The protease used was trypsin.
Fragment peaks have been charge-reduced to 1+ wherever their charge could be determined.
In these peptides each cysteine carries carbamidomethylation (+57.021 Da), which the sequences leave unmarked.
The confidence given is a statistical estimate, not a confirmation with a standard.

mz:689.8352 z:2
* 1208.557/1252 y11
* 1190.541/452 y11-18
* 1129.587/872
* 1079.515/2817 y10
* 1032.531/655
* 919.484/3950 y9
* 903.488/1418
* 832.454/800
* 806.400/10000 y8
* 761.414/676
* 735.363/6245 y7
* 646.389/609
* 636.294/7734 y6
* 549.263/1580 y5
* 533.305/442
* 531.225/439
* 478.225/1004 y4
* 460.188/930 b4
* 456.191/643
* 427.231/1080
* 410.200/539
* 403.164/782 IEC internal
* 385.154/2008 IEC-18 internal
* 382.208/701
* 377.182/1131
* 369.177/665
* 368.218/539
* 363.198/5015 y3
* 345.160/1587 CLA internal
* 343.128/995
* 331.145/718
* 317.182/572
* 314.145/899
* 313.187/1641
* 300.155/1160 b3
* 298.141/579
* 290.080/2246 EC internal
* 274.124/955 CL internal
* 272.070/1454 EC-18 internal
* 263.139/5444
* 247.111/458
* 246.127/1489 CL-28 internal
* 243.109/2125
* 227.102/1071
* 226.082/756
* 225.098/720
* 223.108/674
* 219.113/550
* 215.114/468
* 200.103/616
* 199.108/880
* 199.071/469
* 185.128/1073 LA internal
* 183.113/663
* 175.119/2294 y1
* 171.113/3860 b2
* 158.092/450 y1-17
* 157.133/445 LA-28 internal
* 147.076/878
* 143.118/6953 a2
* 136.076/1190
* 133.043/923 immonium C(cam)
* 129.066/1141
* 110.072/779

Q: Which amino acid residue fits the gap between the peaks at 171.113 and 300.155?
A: Spacing 129.042 -> glutamate (E), residue mass 129.043.

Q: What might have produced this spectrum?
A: GIECLAVSADSTR
Confidence: near certain

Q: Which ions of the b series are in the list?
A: b2, b3 and b4.